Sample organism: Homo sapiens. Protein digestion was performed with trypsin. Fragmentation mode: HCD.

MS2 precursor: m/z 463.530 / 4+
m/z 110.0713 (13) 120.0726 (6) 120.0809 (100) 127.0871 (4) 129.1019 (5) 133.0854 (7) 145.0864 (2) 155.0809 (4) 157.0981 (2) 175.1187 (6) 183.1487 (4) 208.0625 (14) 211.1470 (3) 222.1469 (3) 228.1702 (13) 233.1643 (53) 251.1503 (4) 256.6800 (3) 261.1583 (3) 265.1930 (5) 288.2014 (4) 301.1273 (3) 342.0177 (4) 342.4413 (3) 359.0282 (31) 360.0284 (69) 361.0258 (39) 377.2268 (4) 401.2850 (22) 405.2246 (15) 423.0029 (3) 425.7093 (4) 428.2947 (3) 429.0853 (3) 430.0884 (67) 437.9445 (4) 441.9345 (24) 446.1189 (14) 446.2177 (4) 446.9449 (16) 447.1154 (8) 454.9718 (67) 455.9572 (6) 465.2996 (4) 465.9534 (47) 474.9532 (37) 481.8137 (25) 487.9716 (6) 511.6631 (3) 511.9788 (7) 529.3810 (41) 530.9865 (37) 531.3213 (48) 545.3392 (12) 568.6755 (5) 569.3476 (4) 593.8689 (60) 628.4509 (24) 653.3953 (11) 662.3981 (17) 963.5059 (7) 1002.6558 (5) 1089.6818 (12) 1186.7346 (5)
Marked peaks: immonium H = 110.0713, immonium F = 120.0809, internal GP-CO = 127.0871, internal GP = 155.0809, y1 = 175.1187, internal VK = 228.1702, a2 = 233.1643, internal LH = 251.1503, y4-NH3++ = 256.6800, b2 = 261.1583, y4++ = 265.1930, y2 = 288.2014, y3 = 401.2850, internal GPLH = 405.2246, y7++ = 428.2947, y11+++ = 441.9345, y13+++ = 511.9788, y4 = 529.3810, y14+++ = 530.9865, y14+++ 13C = 531.3213, y9++ = 545.3392, y15+++ = 568.6755, y10++ = 593.8689, y5 = 628.4509, y11-H2O++ = 653.3953, y11++ = 662.3981, y8 = 1002.6558, y9 = 1089.6818, y10 = 1186.7346
Peptide matches:
#1 FLGPLHPSFNLVKIIR, probability 0.99
Modifications: none; Elemental formula: C90H143N23O19; Theoretical neutral mass: 1850.0931 Da; Precursor neutral mass: 1850.091 Da; Order not shown by the fragments: P4-L5, N10-L11